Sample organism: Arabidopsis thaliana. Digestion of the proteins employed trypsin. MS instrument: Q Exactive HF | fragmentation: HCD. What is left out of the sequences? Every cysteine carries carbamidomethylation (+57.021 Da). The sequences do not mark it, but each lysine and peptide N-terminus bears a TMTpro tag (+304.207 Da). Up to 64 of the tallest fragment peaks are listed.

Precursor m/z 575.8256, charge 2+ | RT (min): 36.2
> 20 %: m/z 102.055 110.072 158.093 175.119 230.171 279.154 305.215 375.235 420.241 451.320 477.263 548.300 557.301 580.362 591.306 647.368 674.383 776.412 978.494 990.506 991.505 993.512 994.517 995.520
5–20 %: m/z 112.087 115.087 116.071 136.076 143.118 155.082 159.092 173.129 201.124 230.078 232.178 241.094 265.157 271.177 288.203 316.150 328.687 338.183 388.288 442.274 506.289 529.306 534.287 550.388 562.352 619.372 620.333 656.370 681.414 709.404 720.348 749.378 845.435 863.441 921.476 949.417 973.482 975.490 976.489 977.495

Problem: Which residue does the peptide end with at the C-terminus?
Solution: Arginine (R).

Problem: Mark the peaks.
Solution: y1 +R at 175.119, y2 +L at 288.203, y3 +S at 375.235, y6 +AVE at 674.383, b2 +GD at 477.263, b3 +A at 548.300, b4 +V at 647.368, b5 +E at 776.412, b6 +S at 863.441, y1-NH3 at 158.093, y2-NH3 at 271.177, y6-H2O at 656.370, y6-H2O 2+ at 328.687, b6-H2O at 845.435, a4 at 619.372, internal VES at 316.150, immonium E at 102.055, immonium R-NH3 at 112.087, cleaved tag at 305.215

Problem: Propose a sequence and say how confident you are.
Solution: GDAVESLR [0.99]

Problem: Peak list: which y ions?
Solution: y1, y2, y3 and y6.

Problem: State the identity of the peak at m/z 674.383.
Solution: m/z 674.383, ion y6, the last 6 residues (AVESLR), charge 1+.

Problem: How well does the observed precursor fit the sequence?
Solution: That is an error of +4.5 ppm, since the calculated m/z is 575.8230.